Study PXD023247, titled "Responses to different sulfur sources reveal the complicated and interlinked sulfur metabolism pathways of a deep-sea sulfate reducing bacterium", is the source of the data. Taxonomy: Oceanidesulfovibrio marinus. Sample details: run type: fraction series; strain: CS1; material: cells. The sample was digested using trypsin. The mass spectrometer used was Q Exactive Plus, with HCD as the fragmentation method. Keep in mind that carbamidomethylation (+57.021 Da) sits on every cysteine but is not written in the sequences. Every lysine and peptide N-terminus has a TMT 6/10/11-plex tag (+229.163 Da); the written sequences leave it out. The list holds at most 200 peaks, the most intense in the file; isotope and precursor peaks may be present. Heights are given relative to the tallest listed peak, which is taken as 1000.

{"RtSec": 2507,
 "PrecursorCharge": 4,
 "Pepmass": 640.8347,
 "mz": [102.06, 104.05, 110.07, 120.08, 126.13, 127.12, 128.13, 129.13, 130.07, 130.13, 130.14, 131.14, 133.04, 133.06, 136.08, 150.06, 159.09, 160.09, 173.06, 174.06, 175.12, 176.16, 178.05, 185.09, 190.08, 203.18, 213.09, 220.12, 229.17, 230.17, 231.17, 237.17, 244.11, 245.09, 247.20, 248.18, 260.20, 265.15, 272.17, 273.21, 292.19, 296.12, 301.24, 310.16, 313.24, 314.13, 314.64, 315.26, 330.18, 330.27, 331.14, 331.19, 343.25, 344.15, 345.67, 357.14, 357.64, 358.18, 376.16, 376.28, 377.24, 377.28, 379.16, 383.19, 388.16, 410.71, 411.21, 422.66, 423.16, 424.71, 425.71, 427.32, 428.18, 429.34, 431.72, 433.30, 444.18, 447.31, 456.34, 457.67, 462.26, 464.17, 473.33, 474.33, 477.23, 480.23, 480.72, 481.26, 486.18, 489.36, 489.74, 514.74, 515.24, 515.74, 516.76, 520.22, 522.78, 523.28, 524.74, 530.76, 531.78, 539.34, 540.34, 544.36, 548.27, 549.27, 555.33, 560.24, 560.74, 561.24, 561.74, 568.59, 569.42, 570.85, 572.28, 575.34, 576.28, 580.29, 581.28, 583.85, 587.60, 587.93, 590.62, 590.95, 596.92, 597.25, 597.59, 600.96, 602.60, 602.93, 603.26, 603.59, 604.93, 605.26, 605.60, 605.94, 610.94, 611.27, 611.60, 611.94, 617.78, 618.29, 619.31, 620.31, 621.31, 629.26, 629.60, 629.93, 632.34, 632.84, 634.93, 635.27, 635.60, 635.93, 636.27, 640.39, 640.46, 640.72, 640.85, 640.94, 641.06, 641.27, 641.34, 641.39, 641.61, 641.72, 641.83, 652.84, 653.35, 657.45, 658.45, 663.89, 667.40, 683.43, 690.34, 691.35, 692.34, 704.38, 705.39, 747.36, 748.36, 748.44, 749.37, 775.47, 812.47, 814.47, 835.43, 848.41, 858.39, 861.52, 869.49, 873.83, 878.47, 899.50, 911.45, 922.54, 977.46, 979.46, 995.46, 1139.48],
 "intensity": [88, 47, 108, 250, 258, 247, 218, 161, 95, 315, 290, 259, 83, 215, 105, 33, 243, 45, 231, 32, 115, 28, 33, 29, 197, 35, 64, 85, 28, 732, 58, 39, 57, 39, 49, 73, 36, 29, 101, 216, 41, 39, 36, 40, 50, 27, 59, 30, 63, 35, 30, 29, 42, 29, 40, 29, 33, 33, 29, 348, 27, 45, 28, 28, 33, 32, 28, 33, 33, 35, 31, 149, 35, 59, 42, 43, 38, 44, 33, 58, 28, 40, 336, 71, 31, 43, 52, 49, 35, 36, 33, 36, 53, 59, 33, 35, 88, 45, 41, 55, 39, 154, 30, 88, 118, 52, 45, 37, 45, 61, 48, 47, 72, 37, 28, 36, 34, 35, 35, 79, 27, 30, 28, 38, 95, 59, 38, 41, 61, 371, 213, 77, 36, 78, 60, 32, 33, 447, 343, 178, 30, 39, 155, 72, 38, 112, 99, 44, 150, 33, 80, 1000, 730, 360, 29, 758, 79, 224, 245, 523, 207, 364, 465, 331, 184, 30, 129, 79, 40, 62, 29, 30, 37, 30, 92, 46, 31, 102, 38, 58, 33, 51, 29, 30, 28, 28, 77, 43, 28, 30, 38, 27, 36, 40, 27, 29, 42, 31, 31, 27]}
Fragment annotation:
whole tag	230.17
y1	376.28
reporter	130.13
reporter	130.14
reporter	131.14
reporter	126.13
Imm-F	120.08
reporter	127.12
reporter	128.13
reporter	129.13
y2	539.34
Imm-H	110.07
Imm-Y	136.08
y6++	522.78
Imm-E	102.06
b10++	652.84
whole tag iso1	231.17
b7++	481.26
y6++ iso1	523.28
y1 iso1	377.28
b6++	431.72
b10++ iso1	653.35
b8++	531.78
y3	667.40
y2 iso1	540.34
y4	814.47
First choice: GFAHGYVTLEPDTEFQYK
Assignment confidence: 0.90
Mods: only the fixed ones
Molecular formula: C114[13C]8H176N24[15N]2O34
Explained intensity: 21%
Bond coverage: 9 of 17
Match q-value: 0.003
Source protein: dTDP-4-dehydrorhamnose 3,5-epimerase (rfbC, A0A6P1ZQ69)
Location: 115-132
Species: Oceanidesulfovibrio marinus